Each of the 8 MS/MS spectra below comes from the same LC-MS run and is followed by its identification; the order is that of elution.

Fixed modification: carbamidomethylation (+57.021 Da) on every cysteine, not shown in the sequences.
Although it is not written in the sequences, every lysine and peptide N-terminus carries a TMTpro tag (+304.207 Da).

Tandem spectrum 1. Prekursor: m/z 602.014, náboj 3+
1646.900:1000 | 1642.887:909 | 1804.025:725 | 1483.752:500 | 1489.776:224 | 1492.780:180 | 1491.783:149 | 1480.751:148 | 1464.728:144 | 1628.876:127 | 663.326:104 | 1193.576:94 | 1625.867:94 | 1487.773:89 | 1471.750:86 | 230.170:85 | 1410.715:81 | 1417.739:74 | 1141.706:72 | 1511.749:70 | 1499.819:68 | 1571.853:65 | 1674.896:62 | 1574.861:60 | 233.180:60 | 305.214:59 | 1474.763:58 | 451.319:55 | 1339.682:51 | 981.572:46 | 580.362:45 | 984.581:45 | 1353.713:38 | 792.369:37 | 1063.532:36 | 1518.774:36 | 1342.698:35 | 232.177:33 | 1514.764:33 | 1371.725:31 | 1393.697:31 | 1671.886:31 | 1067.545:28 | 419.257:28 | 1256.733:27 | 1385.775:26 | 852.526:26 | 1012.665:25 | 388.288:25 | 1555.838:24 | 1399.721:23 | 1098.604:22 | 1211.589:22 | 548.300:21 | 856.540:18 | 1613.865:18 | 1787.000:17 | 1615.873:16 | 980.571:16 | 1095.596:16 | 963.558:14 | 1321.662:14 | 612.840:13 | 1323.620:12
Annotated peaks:
305.21 cleaved tag
419.26 b1
451.32 y1
548.30 b2
580.36 y2
612.84 b5^2
663.33 b3
792.37 b4
1012.67 y3
1141.71 y4
1256.73 y5
1353.71 b6
1385.78 y6
1804.03 precursor
Potential peptides:
#1 NEDEKEK (high, 90%)
Chemical formula: C59[13C]21H133N13[15N]6O26
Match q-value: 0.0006
Observed mass: 1803.020 Da

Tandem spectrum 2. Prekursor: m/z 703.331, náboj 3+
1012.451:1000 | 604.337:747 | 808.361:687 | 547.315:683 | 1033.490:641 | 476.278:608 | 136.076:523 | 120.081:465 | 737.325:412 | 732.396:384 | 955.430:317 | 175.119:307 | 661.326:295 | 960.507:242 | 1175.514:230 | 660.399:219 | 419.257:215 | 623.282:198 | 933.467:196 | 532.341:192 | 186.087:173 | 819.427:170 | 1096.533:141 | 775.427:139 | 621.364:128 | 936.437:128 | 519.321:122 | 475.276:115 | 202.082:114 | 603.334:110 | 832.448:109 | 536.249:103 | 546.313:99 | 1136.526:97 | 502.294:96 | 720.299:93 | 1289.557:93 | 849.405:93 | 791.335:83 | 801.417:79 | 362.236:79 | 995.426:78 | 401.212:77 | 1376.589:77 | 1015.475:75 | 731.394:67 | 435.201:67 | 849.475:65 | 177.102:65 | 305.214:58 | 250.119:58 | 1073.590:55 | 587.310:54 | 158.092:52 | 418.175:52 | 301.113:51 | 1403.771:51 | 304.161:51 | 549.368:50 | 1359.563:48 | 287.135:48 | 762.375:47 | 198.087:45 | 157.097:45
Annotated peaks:
120.08 imm. F
136.08 imm. Y
158.09 y1-17
175.12 y1
186.09 int NA
202.08 int SN
287.14 y2-17
304.16 y2
305.21 cleaved tag
362.24 b1
418.18 y3-17
435.20 y3
476.28 b2
519.32 a3
536.25 y4
547.32 b3
587.31 b4-17
604.34 b4
623.28 y5
720.30 y6-17
732.40 b5
737.33 y6
791.34 y7-17
801.42 b6-18
808.36 y7
819.43 b6
933.47 b7
955.43 y8
995.43 y9-17
1012.45 y9
1096.53 b8
1136.53 b9-17
1175.51 y10
1289.56 y11
1359.56 y12-17
1376.59 y12
Potential peptides:
#1 GNAGQSNYGFANSTMER (very high, 99%)
Chemical formula: C81[13C]7H135N25[15N]2O31S
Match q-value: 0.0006
Source protein: Fatty acid synthase (Fasn, P12785)
Observed mass: 2106.971 Da

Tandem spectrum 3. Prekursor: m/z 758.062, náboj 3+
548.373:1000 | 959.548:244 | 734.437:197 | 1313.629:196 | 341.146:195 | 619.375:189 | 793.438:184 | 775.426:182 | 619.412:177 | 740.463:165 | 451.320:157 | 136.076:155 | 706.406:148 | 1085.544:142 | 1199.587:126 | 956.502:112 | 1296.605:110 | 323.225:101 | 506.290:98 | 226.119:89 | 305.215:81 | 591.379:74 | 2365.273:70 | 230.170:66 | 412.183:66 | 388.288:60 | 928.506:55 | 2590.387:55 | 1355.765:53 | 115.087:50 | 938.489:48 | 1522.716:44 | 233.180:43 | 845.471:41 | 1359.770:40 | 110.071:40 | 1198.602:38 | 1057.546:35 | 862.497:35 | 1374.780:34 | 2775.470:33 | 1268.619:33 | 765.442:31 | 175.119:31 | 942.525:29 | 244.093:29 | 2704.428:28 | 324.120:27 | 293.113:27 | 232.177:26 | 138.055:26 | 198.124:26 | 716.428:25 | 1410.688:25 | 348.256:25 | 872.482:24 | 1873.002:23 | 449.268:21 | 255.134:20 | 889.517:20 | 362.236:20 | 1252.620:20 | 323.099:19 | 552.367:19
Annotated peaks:
136.08 imm. Y
198.12 int PQ-28
226.12 int PQ
244.09 int EN
293.11 int YE
305.22 cleaved tag
341.15 int PQD
362.24 b1
412.18 int PQDA
449.27 b2
451.32 y1
506.29 b3
548.37 y2
591.38 a4
619.38 b4
619.41 y3
706.41 b5
716.43 y4-18
734.44 y4
765.44 a6
775.43 b6-18
793.44 b6
845.47 y5-17
862.50 y5
928.51 a7
938.49 b7-18
942.53 y6-17
956.50 b7
959.55 y6
1057.55 a8
1085.54 b8
1199.59 b9
1296.61 b10-17
1313.63 b10
1410.69 b11
Potential peptides:
#1 GSGISSYENNPQDAPK (very high, 99%)
Chemical formula: C85[13C]14H156N22[15N]4O34
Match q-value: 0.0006
Source protein: Ectonucleoside triphosphate diphosphohydrolase 3 (Entpd3, A0A0G2K5S7)
Observed mass: 2271.164 Da

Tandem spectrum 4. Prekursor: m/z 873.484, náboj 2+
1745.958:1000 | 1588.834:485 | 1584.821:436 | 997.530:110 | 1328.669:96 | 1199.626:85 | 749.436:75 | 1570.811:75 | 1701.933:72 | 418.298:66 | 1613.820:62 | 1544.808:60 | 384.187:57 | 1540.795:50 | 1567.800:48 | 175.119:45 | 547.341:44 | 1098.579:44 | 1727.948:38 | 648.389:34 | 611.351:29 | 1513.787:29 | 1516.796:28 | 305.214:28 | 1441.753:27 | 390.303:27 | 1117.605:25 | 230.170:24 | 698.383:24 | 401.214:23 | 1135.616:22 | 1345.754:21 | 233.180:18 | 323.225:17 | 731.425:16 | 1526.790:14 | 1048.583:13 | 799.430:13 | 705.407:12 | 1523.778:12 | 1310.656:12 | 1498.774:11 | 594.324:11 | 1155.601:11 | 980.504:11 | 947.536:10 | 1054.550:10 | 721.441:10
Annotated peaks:
175.12 y1
305.21 cleaved tag
384.19 y3-17
390.30 a1
401.21 y3
418.30 b1
547.34 b2
594.32 y5-17
611.35 y5
648.39 b3
698.38 y6
721.44 a4
731.43 b4-18
749.44 b4
799.43 y7
947.54 b6
980.50 y9-17
997.53 y9
1048.58 b7
1098.58 y10
1117.61 b8-18
1135.62 b8
1199.63 y11
1310.66 y12-18
1328.67 y12
1345.75 b10
1745.96 precursor
Potential peptides:
#1 LETTPTTSPLPER (very high, 99%)
Chemical formula: C70[13C]7H129N17[15N]2O26
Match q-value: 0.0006
Observed mass: 1744.953 Da

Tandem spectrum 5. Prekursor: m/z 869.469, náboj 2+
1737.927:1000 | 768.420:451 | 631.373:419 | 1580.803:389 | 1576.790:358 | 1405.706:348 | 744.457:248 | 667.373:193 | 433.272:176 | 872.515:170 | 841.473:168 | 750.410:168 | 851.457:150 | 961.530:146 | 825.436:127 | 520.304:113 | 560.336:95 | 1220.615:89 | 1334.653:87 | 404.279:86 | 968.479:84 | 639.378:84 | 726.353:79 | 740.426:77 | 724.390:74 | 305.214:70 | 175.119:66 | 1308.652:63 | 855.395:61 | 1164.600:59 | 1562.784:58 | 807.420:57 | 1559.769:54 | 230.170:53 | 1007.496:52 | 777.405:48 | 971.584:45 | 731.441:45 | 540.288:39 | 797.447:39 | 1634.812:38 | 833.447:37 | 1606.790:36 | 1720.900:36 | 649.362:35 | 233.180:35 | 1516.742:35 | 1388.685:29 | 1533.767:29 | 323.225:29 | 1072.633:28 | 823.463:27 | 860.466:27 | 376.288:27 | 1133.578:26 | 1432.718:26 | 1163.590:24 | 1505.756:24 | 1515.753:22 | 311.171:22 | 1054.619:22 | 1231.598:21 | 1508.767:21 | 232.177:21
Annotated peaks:
175.12 y1
305.21 cleaved tag
376.29 a1
404.28 b1
731.44 y7
777.41 b5
860.47 precursor-18^2
961.53 y9
1007.50 b7
1133.58 y11
1163.59 b9
1220.62 y12
1334.65 y13
1432.72 b12-18
1737.93 precursor
Potential peptides:
#1 VNSGDTEVGSSLLR (high, 90%)
Chemical formula: C66[13C]7H125N19[15N]2O27
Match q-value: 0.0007
Source protein: E3 ubiquitin-protein ligase MYCBP2 (Mycbp2, A0A8I6A4L1)
Observed mass: 1736.923 Da

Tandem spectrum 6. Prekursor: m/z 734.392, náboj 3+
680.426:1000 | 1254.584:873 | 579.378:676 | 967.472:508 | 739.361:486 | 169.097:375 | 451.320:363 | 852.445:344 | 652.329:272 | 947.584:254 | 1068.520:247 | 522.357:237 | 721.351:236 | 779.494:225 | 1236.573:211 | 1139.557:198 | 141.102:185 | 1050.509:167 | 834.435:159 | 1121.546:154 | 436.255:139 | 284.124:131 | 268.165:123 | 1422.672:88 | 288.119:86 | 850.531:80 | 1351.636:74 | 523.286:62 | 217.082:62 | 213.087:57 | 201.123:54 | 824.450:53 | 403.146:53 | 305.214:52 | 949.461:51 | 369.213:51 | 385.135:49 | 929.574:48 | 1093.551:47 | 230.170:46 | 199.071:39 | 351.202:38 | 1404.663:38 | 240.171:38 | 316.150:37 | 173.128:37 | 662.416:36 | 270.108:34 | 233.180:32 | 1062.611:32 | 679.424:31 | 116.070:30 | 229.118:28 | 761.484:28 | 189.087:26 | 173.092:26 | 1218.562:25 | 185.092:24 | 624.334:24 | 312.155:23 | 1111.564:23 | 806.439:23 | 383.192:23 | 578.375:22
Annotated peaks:
141.10 int PA-28
169.10 int PA
173.09 int TA
173.13 int SL-28
185.09 int DP-28
189.09 int SE-28
199.07 int SE-18
201.12 int SL
213.09 int DP
217.08 int SE
229.12 int LD
268.17 int PAV
270.11 int DTA-18
284.12 int ADP
288.12 int DTA
305.21 cleaved tag
316.15 int SLD
369.21 int PAVT
383.19 int DPAV
403.15 int DTAD
436.26 b1
451.32 y1
522.36 y2
523.29 b2
579.38 y3
624.33 a3
652.33 b3
662.42 y4-18
680.43 y4
721.35 b4-18
739.36 b4
761.48 y5-18
779.49 y5
824.45 a5
834.44 b5-18
850.53 y6
852.45 b5
929.57 y7-18
947.58 y7
949.46 b6-18
967.47 b6
1050.51 b7-18
1062.61 y8
1068.52 b7
1111.56 a8
1121.55 b8-18
1139.56 b8
1236.57 b9-18
1254.58 b9
1351.64 b10
1404.66 b11-18
1422.67 b11
Potential peptides:
#1 MSESLDTADPAVTGAK (very high, 99%)
Chemical formula: C81[13C]14H159N19[15N]4O33S
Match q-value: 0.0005
Source protein: Ras-related protein Rab-3A (Rab3a, P63012)
Observed mass: 2200.154 Da

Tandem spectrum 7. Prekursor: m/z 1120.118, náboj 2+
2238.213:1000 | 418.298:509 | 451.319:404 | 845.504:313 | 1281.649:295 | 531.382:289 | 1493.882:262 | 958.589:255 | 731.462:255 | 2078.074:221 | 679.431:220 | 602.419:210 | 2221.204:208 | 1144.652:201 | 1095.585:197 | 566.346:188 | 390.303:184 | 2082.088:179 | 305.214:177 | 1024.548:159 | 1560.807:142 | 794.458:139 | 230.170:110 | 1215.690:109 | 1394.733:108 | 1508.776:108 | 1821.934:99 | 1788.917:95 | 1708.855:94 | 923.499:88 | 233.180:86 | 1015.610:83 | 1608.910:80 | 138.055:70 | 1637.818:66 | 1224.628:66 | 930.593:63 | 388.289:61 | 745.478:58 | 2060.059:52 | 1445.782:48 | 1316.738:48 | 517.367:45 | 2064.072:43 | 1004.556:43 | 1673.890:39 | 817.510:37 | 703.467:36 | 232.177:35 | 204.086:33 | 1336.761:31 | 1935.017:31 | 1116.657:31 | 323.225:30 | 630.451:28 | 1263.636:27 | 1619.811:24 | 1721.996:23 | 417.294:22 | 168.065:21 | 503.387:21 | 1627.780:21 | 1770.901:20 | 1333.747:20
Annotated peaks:
305.21 cleaved tag
390.30 a1
418.30 b1
451.32 y1
503.39 a2
531.38 b2
566.35 y2
602.42 b3
679.43 y3
703.47 a4
731.46 b4
794.46 y4
817.51 a5
845.50 b5
923.50 y5
930.59 a6
958.59 b6
1015.61 b7
1024.55 y6
1095.59 y7
1116.66 a8
1144.65 b8
1215.69 b9
1224.63 y8
1263.64 y9-18
1281.65 y9
1316.74 b10
1394.73 y10
1445.78 b11
1508.78 y11
1560.81 b12
1619.81 y12-18
1637.82 y12
1673.89 b13
1708.86 y13
1770.90 b14-18
1788.92 b14
1821.93 y14
Potential peptides:
#1 ILAENLGEATEDIDK (very high, 99%)
Chemical formula: C85[13C]14H165N19[15N]4O34
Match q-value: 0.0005
Source protein: Vacuolar protein sorting 13 homolog C (Vps13c, A0A8I5ZMR7)
Observed mass: 2238.221 Da

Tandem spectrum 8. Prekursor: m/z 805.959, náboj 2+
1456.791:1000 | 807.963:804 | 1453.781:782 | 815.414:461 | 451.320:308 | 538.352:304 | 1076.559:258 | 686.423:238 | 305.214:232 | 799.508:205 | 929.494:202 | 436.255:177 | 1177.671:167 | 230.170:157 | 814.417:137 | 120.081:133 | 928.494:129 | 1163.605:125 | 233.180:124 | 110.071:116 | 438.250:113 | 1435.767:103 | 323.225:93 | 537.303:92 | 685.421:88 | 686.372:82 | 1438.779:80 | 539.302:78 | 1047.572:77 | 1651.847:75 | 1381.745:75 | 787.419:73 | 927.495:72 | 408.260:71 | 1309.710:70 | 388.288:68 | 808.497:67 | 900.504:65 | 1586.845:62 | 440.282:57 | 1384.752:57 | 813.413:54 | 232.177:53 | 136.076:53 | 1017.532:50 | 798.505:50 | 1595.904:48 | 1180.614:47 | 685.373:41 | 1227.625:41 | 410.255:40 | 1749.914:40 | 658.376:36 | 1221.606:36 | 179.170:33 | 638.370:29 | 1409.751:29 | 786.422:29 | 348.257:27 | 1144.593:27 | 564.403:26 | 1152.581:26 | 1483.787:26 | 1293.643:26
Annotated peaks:
120.08 imm. F
305.21 cleaved tag
408.26 a1
436.26 b1
451.32 y1
537.30 b2
538.35 y2
685.42 y3
798.51 y4
813.41 b4
Potential peptides:
#1 MTFELFSK (high, 90%)
Chemical formula: C63[13C]14H121N11[15N]4O19S
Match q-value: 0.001
Source protein: Glutathione S-transferase omega-1 (Gsto1, Q9Z339)
Observed mass: 1609.903 Da

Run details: Organism(s): Rattus norvegicus. Proteolysis was carried out with trypsin. Recorded on Q Exactive HF.